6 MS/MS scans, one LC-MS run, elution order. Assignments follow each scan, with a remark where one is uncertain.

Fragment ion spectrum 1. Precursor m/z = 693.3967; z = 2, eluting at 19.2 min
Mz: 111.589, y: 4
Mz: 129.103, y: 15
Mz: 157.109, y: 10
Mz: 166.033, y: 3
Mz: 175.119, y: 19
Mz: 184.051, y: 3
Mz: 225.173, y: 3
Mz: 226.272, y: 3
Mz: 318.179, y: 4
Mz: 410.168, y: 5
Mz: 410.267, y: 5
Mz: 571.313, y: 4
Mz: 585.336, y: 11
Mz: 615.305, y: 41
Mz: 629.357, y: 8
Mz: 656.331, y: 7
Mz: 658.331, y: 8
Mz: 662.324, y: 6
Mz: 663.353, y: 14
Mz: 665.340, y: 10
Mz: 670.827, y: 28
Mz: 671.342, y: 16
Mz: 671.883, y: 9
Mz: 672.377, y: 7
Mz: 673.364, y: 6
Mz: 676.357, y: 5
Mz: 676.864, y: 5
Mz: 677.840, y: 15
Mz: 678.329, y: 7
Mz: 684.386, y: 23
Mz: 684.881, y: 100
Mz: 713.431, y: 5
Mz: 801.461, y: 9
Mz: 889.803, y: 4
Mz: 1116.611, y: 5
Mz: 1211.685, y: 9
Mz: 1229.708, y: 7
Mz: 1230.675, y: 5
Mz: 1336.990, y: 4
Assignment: RIVSEKPTTQAR
ID confidence: 90%
Explained peaks: 684.881 (parent-17^2+), 684.386 (parent-18^2+), 175.119 (y(1)), 585.336 (b(5)), 157.109 (y(1)-18), 801.461 (y(7)), 1211.685 (b(11)), 1229.708 (y(11)), 656.331 (y(6)-17), 673.364 (y(6)), 1116.611 (y(10)), 713.431 (b(6))

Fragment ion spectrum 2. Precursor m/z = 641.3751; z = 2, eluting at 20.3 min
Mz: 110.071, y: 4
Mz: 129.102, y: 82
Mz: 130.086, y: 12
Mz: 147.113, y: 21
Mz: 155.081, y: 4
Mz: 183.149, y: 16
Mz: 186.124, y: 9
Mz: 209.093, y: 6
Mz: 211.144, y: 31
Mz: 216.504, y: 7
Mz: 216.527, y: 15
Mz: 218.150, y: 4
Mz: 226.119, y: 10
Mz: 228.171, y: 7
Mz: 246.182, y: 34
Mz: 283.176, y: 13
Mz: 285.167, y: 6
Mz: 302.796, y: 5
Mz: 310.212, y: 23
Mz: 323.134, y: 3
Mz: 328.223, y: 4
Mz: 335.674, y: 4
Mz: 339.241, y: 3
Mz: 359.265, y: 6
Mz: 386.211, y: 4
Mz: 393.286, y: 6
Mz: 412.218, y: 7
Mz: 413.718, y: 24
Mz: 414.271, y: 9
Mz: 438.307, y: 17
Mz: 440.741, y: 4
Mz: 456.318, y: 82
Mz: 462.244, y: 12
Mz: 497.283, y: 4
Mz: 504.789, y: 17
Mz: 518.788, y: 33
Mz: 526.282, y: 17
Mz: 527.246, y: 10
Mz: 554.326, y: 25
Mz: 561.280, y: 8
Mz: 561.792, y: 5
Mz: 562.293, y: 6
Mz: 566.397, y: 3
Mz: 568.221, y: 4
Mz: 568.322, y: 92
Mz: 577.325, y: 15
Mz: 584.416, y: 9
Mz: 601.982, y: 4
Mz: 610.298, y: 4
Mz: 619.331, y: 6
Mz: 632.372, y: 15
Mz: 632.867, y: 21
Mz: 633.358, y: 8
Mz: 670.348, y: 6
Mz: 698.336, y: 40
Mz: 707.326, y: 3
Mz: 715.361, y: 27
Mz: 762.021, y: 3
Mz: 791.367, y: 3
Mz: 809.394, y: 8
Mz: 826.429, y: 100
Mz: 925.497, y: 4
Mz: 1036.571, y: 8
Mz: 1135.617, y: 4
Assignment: AGREFHKPLVK
ID confidence: 99%
Explained peaks: 826.429 (b(7)), 568.322 (b(10)^2+), 129.102 (y(1)-18), 456.318 (y(4)), 698.336 (b(6)), 246.182 (y(2)), 518.788 (b(9)^2+), 211.144 (internal PL), 413.718 (b(7)^2+), 310.212 (internal PLV), 147.113 (y(1)), 632.867 (parent-17^2+), 438.307 (y(4)-18), 183.149 (internal PL-28), 632.372 (parent-18^2+), 462.244 (b(8)^2+), 130.086 (y(1)-17), 584.416 (y(5)), 1036.571 (b(9)), 809.394 (b(7)-17), 561.280 (b(5)), 228.171 (y(2)-18), 285.167 (b(3)), 359.265 (y(3)), 110.071 (imm. H), 339.241 (internal KPL)

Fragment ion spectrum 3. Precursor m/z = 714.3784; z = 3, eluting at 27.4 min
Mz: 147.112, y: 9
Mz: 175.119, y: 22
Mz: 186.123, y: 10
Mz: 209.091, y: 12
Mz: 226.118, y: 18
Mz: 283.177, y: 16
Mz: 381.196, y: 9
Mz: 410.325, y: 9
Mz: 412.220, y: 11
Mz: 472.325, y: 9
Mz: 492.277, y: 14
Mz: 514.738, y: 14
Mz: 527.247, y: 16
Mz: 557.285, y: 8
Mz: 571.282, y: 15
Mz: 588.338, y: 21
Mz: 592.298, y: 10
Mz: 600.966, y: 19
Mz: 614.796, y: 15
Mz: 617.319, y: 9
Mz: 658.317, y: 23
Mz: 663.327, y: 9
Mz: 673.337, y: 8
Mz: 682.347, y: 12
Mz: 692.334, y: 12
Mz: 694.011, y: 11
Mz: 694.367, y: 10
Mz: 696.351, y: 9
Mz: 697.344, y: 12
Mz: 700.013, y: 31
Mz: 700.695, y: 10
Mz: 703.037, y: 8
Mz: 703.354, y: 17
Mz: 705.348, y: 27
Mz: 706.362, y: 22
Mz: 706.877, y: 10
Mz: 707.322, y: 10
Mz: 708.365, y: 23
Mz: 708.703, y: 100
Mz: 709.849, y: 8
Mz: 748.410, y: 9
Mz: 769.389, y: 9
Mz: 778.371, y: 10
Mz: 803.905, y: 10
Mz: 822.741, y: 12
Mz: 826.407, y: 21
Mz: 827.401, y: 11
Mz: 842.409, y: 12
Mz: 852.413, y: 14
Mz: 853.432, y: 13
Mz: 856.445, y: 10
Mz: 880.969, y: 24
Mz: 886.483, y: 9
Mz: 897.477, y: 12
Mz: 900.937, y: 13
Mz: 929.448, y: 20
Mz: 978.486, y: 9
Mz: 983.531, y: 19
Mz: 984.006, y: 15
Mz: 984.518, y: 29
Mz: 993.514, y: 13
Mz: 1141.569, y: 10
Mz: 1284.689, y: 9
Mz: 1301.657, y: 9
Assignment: SHRHQGPGGNLPPRTFINR
ID confidence: 90%
Explained peaks: 708.703 (parent-17^3+), 880.969 (y(16)^2+), 708.365 (parent-18^3+), 175.119 (y(1)), 983.531 (y(8)-17), 984.006 (b(18)^2+), 571.282 (b(11)^2+), 514.738 (b(10)^2+), 492.277 (y(8)-17^2+), 1141.569 (b(11)), 381.196 (b(3)), 886.483 (y(7)-17), 748.410 (y(14)^2+)

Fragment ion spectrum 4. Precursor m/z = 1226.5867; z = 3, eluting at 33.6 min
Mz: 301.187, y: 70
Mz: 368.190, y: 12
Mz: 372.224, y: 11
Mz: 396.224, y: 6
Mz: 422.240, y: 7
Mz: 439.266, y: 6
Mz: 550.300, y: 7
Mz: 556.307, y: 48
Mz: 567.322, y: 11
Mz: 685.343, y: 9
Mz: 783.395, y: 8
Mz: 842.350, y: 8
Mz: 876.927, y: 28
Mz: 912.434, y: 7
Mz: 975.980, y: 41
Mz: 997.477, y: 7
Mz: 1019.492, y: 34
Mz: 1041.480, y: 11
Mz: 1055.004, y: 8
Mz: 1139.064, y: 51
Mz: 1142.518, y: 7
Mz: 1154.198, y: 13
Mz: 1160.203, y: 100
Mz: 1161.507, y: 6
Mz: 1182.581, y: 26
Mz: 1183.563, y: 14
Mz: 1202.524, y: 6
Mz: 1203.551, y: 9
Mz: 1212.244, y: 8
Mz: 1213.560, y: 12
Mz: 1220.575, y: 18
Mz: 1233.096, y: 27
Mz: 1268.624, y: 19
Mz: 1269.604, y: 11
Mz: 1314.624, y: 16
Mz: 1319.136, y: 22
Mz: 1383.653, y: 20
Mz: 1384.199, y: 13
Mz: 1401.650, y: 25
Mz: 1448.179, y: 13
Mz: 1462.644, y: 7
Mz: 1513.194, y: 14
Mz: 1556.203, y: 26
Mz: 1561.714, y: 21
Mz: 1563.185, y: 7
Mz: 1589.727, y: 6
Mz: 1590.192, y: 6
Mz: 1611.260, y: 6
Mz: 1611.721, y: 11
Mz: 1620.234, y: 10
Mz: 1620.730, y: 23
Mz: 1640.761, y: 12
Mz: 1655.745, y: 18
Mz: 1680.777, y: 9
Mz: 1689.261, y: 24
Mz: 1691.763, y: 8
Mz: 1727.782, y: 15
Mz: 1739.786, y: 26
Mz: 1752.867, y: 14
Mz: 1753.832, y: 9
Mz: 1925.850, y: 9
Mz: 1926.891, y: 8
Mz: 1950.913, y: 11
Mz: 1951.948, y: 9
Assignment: AKPAAQSEEETATSPAASPTPQSAERSPSQEPSAPGK
ID confidence: 99%
Explained peaks: 1160.203 (y(35)^3+), 301.187 (y(3)), 1139.064 (y(23)^2+), 556.307 (y(6)), 975.980 (y(19)^2+), 1019.492 (y(20)^2+), 876.927 (y(17)^2+), 1233.096 (y(25)^2+), 1556.203 (y(31)^2+), 1182.581 (y(24)^2+), 1739.786 (y(35)^2+), 1401.650 (b(14)), 1689.261 (b(34)^2+), 1620.730 (y(32)^2+ M+1), 1319.136 (y(27)^2+), 1561.714 (b(31)^2+), 1383.653 (y(28)^2+), 1268.624 (y(26)^2+), 1655.745 (y(33)^2+), 1220.575 (parent-18^3+), 1314.624 (b(13)), 1727.782 (b(18)), 1752.867 (y(17)), 1448.179 (y(29)^2+), 1213.560 (b(12)), 368.190 (internal PAAQ), 1640.761 (b(17)), 1950.913 (y(19)), 1041.480 (b(10)), 1611.721 (y(32)-17^2+), 372.224 (y(4)), 567.322 (b(6)), 1620.234 (y(32)^2+), 1680.777 (b(34)-17^2+), 685.343 (y(7)), 1055.004 (y(21)^2+), 783.395 (b(8)), 1142.518 (b(11)), 422.240 (b(5)-17), 550.300 (b(6)-17), 912.434 (b(9)), 997.477 (y(10)), 1611.260 (y(32)-18^2+), 439.266 (b(5))

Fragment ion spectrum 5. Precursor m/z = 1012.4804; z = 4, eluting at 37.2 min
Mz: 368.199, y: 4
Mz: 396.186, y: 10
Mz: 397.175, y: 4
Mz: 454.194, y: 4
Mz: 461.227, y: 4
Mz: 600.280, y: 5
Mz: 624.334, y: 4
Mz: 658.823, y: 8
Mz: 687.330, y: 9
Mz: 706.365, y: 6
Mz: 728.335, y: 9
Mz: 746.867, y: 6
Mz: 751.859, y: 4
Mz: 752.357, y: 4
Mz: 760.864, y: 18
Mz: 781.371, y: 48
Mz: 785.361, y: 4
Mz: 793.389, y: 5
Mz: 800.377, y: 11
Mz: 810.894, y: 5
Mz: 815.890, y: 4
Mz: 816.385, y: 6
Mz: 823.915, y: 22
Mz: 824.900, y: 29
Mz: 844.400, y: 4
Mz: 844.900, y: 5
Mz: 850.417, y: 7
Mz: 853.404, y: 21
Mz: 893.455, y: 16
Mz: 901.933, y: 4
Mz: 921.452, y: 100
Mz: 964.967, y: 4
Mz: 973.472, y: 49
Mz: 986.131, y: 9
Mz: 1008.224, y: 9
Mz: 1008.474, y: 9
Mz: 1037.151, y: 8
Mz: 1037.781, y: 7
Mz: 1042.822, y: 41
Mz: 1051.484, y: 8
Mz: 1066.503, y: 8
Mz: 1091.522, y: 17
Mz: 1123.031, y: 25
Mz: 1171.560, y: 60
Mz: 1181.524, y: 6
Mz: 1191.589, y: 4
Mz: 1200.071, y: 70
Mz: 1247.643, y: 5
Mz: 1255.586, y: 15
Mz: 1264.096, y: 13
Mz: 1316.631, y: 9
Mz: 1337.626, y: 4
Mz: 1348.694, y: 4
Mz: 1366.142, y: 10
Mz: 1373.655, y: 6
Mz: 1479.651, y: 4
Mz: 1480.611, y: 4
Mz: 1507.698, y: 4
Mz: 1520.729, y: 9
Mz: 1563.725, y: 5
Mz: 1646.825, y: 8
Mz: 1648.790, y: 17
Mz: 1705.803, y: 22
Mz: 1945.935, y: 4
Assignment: FPVREDEQSDLVSGELNDTIEGKDAGGKPDQESEEVK
ID confidence: 60%
Explained peaks: 1171.560 (y(10)-17), 1123.031 (b(20)^2+), 1264.096 (y(24)-18^2+), 800.377 (y(15)-17^2+), 1366.142 (y(26)^2+), 1008.224 (parent-17^4+), 1316.631 (b(11)), 687.330 (y(13)^2+), 1008.474 (parent-17^4+ M+1), 1066.503 (b(19)^2+), 1373.655 (y(13)), 844.900 (b(15)^2+), 752.357 (b(13)^2+ M+1), 751.859 (b(13)^2+), 1337.626 (b(24)^2+), 901.933 (y(17)^2+)

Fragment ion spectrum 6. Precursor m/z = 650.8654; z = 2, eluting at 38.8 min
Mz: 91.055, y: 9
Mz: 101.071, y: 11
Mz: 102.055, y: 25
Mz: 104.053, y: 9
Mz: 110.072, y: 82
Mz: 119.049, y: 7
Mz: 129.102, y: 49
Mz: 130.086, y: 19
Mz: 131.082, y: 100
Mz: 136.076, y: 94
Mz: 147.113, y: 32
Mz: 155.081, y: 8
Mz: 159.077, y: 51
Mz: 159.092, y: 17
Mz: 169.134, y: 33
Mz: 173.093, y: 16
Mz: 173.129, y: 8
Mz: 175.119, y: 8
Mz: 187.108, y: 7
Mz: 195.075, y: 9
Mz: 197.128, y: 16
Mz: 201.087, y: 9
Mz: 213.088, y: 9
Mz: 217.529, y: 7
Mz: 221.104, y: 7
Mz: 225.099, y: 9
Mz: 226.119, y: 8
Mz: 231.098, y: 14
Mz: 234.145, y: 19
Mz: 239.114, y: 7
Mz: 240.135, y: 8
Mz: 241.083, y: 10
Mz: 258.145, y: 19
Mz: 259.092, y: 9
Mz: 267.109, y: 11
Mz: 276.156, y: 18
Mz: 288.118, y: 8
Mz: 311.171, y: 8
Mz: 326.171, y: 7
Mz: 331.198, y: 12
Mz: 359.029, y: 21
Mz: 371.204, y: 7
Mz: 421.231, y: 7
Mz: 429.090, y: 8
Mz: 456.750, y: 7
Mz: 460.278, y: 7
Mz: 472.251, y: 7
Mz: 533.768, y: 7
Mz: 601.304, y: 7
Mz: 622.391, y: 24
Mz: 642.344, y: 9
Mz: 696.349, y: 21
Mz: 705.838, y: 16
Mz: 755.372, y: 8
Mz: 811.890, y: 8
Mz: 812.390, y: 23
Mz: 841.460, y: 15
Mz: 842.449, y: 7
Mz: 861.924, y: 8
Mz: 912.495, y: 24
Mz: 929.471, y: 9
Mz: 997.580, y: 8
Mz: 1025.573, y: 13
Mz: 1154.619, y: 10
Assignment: NRLQSLEAIEK
ID confidence: 90%
Explained peaks: 129.102 (y(1)-18), 147.113 (y(1)), 102.055 (imm. E), 912.495 (b(8)), 130.086 (y(1)-17), 258.145 (y(2)-18), 276.156 (y(2)), 841.460 (b(7)), 1025.573 (b(9)), 101.071 (imm. Q), 1154.619 (b(10)), 997.580 (a(9)), 456.750 (b(8)^2+), 421.231 (b(7)^2+), 460.278 (y(4))
Likely also present: SAEETGDARPETAMDHEHMTAAYPVEHSQLETHSK, 6+, precursor 649.62. Ions: 159.077 (b(2)), 234.145 (y(2)), 288.118 (b(3)), 371.204 (y(3)), 472.251 (y(4)), 929.471 (y(8))

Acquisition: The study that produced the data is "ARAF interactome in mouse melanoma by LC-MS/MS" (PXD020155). This one is from Mus musculus. Conditions of this sample: strain: NRAS-mutated mouse melanoma cells; material: cultured melanoma cells; medium: HAM F-12 with 10% fetal bovine serum; extract: anti-ARAF immunoprecipitation, on-bead tryptic digest. The enzyme used for digestion was trypsin. Run on Q Exactive HF-X, fragmented with HCD.